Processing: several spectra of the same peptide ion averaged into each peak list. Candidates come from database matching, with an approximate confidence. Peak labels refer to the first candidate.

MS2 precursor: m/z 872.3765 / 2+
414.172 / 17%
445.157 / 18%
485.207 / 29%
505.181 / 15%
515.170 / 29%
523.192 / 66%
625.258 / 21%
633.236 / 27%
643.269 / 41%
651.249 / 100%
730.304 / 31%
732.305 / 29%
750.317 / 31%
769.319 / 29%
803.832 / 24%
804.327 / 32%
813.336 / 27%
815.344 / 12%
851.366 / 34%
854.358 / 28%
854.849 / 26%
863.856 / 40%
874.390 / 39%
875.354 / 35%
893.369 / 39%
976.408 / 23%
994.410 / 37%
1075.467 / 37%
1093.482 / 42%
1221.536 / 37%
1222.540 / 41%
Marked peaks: {"523.192": "y5", "651.249": "y6", "750.317": "y7", "851.366": "y8", "414.172": "b3", "485.207": "b4", "643.269": "b6", "730.304": "b7", "893.369": "b8", "994.410": "b9", "1093.482": "b10", "1221.536": "b11", "769.319": "b14^2", "505.181": "y5-H2O", "633.236": "y6-H2O", "732.305": "y7-H2O", "625.258": "b6-H2O", "875.354": "b8-H2O", "976.408": "b9-H2O", "1075.467": "b10-H2O", "803.832": "b15-H2O^2", "804.327": "b15-NH3^2", "863.856": "p-NH3^2", "445.157": "int QSND", "1222.540": "b11 isotope"}
Putative peptide: EHFASASYTVQSNDST
Match confidence: confident, 99%
Molecular formula: C73H106N20O30
Calculated monoisotopic mass: 1742.7384 Da
Share of listed intensity explained: 84%
Protein: Inosine triphosphate pyrophosphatase (B6TNW8)

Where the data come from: The sample comes from Zea mays. Fragmentation was done with CID.